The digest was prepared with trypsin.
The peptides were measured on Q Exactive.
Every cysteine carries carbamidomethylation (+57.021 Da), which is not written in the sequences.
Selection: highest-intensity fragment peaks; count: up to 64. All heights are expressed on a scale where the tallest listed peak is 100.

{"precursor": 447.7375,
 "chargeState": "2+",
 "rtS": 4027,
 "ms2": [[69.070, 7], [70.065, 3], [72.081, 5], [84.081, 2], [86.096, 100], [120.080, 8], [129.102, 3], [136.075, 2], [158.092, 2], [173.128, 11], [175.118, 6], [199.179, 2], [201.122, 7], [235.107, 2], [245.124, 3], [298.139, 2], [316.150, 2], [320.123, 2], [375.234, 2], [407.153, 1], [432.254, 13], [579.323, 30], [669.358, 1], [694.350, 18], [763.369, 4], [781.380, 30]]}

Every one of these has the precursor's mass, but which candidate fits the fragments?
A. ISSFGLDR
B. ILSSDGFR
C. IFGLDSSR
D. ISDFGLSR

D, peptide ISDFGLSR.

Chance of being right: 99%
Annotation: 86.096 (imm(L/I)), 781.380 (y7+), 579.323 (y5+), 694.350 (y6+), 432.254 (y4+), 173.128 (a2+), 120.080 (imm(F)), 201.122 (b2+), 175.118 (y1+), 763.369 (y7-H2O+), 245.124 (y2-NH3+), 298.139 (b3-H2O+), 320.123 (int DFG), 316.150 (b3+), 375.234 (y3+), 158.092 (y1-NH3+), 407.153 (int SDFG)